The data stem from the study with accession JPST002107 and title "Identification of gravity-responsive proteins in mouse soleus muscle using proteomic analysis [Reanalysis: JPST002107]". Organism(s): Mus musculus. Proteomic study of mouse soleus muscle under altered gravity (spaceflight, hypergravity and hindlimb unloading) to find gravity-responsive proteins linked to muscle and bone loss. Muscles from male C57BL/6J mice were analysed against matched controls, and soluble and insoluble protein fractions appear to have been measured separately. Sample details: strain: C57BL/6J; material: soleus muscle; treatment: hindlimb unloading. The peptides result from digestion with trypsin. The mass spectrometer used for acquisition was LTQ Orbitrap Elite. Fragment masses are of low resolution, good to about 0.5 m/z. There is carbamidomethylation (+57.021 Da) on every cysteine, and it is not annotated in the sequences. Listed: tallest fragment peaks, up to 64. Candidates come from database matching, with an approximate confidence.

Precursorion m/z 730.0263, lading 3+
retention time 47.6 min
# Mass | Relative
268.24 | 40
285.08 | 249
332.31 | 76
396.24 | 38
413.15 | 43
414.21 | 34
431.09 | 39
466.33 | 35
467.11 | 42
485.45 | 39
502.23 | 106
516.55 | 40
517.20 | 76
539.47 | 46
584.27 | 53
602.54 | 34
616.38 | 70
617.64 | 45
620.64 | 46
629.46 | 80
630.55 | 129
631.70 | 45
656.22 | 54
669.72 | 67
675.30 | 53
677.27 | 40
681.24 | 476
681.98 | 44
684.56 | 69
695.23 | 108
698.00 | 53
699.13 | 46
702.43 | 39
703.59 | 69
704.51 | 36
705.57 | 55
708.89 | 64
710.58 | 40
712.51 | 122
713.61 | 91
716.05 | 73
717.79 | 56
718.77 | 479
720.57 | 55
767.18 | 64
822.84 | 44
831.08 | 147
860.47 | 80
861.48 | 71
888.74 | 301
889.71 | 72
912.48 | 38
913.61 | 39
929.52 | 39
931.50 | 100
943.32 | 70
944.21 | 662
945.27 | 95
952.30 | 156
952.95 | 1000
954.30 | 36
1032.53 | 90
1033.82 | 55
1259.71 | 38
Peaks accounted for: y18(2+) = 952.95 | y19(3+) = 681.24 | y17(2+) = 888.74 | b2 = 285.08 | y16(2+) = 831.08 | y12(2+) = 630.55 | y8 = 931.50 | y9 = 1032.53 | y7 = 860.47 | y5 = 616.38 | b5 = 656.22 | b3 = 413.15 | b8 = 929.52 | y12 = 1259.71 | b8-17 = 912.48
Top hit: FHQDQSSVGGLTAEDIEKAR
ID confidence: strong
Calculated monoisotopic mass: 2187.0556 Da | Share of listed intensity explained: 42% | Bond coverage: 10 of 19 | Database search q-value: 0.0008 | Protein: Atypical kinase COQ8A, mitochondrial (Coq8a, Q60936) | Organism: Mus musculus | Residues the ladder does not order: S6-V8, G9-L11, E14-D15, I16-R20